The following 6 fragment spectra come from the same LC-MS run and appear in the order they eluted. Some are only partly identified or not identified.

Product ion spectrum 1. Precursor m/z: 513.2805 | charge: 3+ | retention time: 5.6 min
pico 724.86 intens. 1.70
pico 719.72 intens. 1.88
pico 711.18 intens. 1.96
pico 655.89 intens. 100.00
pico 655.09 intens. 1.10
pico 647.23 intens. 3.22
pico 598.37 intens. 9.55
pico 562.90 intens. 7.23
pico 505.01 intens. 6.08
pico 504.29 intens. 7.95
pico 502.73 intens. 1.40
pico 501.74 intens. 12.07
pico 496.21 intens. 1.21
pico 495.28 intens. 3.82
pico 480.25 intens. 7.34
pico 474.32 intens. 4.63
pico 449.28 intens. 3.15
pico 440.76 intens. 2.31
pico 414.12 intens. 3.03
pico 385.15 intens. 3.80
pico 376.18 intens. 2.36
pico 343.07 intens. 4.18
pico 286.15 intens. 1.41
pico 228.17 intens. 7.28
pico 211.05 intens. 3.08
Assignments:
- y1 +K[+229.1629], 376.18
- y2 +Q, 504.29
- y5++ +QHQ, 449.28
- y7++ +VQ, 562.90
- y8++ +A, 598.37
- y9++ +D, 655.89
- b2 +VQ, 228.17
- b3 +D, 343.07
- b4 +A, 414.12
- b2-NH3, 211.05
- b5-H2O, 495.28
Hits:
  VQDAVQQHQQK[+229.1629], probability 99%
Measured neutral mass: 1536.820 Da

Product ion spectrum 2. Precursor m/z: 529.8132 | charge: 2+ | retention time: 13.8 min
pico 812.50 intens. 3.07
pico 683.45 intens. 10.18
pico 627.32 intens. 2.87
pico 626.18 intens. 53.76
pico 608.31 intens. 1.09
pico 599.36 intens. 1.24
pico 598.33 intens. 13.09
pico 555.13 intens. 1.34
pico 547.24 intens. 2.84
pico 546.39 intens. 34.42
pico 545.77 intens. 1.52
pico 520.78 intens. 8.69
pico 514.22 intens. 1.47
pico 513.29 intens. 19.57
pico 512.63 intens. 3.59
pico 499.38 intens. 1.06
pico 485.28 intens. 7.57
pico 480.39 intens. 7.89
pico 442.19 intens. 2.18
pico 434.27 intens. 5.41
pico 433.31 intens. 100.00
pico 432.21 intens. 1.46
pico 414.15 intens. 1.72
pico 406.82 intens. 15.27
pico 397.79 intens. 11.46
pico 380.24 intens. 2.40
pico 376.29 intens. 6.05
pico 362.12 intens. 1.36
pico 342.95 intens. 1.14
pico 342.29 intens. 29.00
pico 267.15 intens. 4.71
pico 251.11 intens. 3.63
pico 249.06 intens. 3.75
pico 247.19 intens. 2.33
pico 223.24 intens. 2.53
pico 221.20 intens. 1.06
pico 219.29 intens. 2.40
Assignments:
- y2 +GK[+229.1629], 433.31
- y3 +I, 546.39
- y4 +H, 683.45
- y5 +E, 812.50
- y5++, 406.82
- y6++ +F, 480.39
- b2 +VF, 247.19
- b4 +EH, 513.29
- b5 +I, 626.18
- y5-H2O++, 397.79
- b5-H2O, 608.31
- a2, 219.29
- a4, 485.28
- a5, 598.33
- y4++ or b6++, 342.29
- prec-H2O++, 520.78
- y2 isotope, 434.27
- b4 isotope, 514.22
- y3 isotope, 547.24
- b5 isotope, 627.32
Hits:
  VFEHIGK[+229.1629], probability 99%
Measured neutral mass: 1057.612 Da

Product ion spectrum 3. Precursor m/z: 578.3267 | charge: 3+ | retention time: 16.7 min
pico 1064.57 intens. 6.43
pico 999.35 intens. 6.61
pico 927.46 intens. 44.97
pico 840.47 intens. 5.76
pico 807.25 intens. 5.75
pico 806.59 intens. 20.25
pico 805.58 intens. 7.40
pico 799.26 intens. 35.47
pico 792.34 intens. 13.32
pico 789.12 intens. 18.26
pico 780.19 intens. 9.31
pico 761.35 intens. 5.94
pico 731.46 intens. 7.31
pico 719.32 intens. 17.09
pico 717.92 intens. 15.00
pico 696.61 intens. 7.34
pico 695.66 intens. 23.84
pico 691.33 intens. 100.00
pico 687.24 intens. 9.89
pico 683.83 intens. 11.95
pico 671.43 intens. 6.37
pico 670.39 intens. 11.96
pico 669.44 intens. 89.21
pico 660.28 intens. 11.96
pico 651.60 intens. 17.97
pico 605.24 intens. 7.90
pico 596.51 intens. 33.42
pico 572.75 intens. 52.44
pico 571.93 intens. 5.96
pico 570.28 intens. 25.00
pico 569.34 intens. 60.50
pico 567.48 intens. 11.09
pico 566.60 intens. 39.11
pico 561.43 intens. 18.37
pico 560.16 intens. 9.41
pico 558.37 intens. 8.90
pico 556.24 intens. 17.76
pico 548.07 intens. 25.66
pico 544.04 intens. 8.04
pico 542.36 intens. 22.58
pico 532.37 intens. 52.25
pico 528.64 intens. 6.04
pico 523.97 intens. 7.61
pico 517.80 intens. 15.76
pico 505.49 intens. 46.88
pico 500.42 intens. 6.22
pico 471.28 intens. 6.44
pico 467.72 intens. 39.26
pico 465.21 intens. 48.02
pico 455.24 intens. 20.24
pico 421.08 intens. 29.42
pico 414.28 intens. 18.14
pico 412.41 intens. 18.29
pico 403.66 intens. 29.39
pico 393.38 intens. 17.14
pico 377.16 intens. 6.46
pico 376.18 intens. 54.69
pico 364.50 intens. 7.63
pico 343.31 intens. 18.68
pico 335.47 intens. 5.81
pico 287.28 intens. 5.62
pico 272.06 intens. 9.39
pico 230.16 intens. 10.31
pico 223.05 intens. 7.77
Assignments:
- y4, 414.28
- y5 +Q, 542.36
- y8 +QEQ, 927.46
- y9 +H, 1064.57
- b2 +[+229.1629]-LQ, 471.28
- b4 +VV, 669.44
- b5 +H, 806.59
- b6++ +Q, 467.72
- b7++ +E, 532.37
- b8++ +Q, 596.51
- b9++ +Q, 660.28
- b11++ +AA, 731.46
- b12++ +P, 780.19
- y8-H2O++, 455.24
- y2 or y5++, 272.06
- b1 or y3, 343.31
- b9-H2O++ or b4-H2O, 651.60
Hits:
  [+229.1629]-LQVVHQEQQAAPR, probability 99%
Measured neutral mass: 1731.958 Da

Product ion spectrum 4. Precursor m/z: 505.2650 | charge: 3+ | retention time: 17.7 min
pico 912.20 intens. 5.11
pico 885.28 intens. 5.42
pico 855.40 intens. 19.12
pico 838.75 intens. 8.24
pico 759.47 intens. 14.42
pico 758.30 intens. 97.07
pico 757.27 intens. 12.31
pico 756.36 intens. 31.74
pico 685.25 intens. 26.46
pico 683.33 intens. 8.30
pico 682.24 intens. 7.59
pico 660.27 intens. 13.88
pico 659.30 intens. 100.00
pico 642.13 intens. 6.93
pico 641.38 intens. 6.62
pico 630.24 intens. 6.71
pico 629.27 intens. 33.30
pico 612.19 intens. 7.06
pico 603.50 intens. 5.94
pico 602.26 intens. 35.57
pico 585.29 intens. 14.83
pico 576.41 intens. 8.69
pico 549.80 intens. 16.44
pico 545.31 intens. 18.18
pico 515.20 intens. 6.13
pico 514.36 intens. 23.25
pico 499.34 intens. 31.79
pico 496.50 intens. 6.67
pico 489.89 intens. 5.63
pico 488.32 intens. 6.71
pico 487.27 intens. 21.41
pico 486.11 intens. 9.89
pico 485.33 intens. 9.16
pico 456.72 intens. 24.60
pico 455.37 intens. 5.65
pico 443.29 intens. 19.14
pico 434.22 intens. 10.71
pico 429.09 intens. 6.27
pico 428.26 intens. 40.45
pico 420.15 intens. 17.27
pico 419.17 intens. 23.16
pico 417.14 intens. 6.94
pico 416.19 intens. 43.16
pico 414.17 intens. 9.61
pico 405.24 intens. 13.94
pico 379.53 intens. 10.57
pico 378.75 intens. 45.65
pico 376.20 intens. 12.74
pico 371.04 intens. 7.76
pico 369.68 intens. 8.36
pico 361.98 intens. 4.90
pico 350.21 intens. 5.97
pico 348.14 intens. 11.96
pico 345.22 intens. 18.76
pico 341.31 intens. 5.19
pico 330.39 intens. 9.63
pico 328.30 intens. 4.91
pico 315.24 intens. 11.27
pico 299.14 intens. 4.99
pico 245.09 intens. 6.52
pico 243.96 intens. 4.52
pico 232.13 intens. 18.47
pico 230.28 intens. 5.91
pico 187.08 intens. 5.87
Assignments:
- y2 +GR, 232.13
- y3 +L, 345.22
- y4 +A, 416.19
- y5 +E, 545.31
- y6 +G, 602.26
- y7 +G, 659.30
- y7++, 330.39
- y8 +V, 758.30
- b2 +[+229.1629]-VN, 443.29
- b5 +S[-18.0106]DE, 756.36
- b5++, 378.75
- b6 +V, 855.40
- b6++, 428.26
- b7++ +G, 456.72
- b8++ +G, 485.33
- b9++ +E, 549.80
- b6-H2O++, 419.17
- b10-H2O++, 576.41
- b10++ or y6-NH3, 585.29
- prec-H2O+++, 499.34
- y4 isotope, 417.14
- y7 isotope, 660.27
- b5 isotope, 757.27
- y8 isotope, 759.47
Hits:
  [+229.1629]-VNS[-18.0106]DEVGGEALGR, probability 35%
  [+229.1629]-VNSD[-18.0106]EVGGEALGR, probability 30%
  [+229.1629]-VNSDE[-18.0106]VGGEALGR, probability 20%
Measured neutral mass: 1512.773 Da

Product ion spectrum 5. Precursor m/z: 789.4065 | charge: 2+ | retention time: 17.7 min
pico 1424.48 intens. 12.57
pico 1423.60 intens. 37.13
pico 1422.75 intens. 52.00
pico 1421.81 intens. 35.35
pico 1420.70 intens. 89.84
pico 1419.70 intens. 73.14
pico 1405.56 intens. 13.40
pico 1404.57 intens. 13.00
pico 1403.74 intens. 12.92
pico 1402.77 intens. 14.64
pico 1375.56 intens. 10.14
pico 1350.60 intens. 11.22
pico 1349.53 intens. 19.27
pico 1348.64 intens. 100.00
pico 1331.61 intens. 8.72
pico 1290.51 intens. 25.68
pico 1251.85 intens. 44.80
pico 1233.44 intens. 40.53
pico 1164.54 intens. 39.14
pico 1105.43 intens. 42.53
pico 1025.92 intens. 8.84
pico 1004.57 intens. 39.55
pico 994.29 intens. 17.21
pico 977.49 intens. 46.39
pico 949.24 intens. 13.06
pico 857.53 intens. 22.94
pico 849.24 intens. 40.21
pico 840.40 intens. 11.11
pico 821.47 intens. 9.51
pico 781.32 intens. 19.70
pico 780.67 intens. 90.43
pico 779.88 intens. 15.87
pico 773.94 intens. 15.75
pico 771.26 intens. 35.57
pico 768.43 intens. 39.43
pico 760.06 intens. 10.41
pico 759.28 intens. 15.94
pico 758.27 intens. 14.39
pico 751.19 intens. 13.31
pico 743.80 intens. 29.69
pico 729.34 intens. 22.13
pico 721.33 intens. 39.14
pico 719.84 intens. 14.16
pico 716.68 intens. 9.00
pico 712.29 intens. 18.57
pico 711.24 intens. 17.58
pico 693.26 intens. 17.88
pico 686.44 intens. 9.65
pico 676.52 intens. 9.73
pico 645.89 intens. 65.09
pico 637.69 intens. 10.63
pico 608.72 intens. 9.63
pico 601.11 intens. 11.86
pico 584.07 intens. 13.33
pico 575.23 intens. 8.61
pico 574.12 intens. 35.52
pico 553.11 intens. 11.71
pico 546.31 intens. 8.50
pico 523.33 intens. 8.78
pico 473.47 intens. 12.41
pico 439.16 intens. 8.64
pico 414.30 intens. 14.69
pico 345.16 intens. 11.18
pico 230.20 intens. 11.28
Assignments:
- y3 +GLR, 345.16
- y4 +Q, 473.47
- y5 +Q, 601.11
- y6 +Q, 729.34
- y7 +Q, 857.53
- y8 +F, 1004.57
- y9 +C[+57.0215], 1164.54
- y10 +S, 1251.85
- b2 +[+229.1629]-PS, 414.30
- b3 +C[+57.0215], 574.12
- b4 +F, 721.33
- b5 +Q, 849.24
- b6 +Q, 977.49
- b7 +Q, 1105.43
- b8 +Q, 1233.44
- b9 +G, 1290.51
- y6-NH3, 712.29
- y7-NH3, 840.40
- a3, 546.31
- a4, 693.26
- prec-H2O++, 780.67
- b3 isotope, 575.23
Hits:
  [+229.1629]-PSC[+57.0215]FQQQQGLR, probability 99%
Measured neutral mass: 1576.798 Da

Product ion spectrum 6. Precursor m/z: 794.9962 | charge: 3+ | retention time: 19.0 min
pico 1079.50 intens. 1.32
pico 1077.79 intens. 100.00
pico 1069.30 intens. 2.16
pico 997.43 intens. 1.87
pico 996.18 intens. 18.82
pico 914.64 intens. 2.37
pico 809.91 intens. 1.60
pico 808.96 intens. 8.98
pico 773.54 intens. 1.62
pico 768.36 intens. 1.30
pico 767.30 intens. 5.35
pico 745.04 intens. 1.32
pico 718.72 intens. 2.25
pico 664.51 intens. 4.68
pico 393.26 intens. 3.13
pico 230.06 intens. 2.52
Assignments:
- y2 +PN, 230.06
- y3 +Y, 393.26
- y6 +PNY, 767.30
- b13++, 808.96
- b15++ +PN, 914.64
- b16++ +Y, 996.18
- b17++ +Y, 1077.79
- y6 isotope, 768.36
Hits:
  [+229.1629]-DGPMC[+57.0215]M[+15.9949]HDNQGGAPNYYPN, probability 45%
  [+229.1629]-DGPM[+15.9949]C[+57.0215]MHDNQGGAPNYYPN, probability 45%
Measured neutral mass: 2381.967 Da

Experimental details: The study's record names Homo sapiens and Mus musculus. Conditions of this sample: material: sorted blood reticulocytes; method: TMT multiplexed, SPS-MS3 with FAIMS; fraction: BPRP fraction 05. Protein cleavage by trypsin. Fragmentation type: CID. The fragment scans are low resolution (about ±0.5 m/z).